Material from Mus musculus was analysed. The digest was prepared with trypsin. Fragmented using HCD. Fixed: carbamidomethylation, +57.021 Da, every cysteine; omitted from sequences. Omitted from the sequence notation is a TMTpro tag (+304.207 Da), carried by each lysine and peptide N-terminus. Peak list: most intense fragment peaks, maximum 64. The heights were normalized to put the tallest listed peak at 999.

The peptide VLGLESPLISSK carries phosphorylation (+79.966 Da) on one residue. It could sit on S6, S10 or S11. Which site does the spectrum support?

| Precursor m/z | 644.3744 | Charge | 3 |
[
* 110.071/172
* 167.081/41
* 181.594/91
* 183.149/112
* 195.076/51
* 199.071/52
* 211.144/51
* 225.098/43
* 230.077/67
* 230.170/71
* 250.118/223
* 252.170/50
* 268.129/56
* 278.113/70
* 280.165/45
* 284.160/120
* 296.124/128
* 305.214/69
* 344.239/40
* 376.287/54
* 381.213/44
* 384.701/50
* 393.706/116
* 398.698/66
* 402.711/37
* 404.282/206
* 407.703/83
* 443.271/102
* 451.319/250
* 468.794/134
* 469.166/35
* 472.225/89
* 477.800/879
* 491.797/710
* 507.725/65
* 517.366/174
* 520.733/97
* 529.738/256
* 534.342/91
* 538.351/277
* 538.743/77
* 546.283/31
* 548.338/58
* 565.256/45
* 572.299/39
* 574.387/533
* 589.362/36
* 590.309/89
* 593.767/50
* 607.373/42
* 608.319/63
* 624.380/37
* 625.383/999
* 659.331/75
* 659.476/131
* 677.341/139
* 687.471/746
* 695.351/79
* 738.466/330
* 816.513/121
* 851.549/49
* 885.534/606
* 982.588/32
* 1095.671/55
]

The peptide is VLGLES[Phospho]PLISSK; the site is S6. Supporting ion data: y3 at 625.383, y4 at 738.466 and y5 at 851.549. Fit: S6, not S10. The ion evidence from y2 at 538.351, y3 at 625.383 and y4 at 738.466 matches a modified S6 and not a modification on S11.

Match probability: 99%
Interpreted peaks: int PL-CO 183.15, int PL 211.14, tag ion 305.21, a1 376.29, b1 404.28, y1 451.32, b2 517.37, y2 538.35, b3 574.39, y3-H2O 607.37, y3 625.38, a4 659.48, b4 687.47, y4 738.47, b5 816.51, y5 851.55, b6-H3PO4 885.53, b7-H3PO4 982.59, b8-H3PO4 1095.67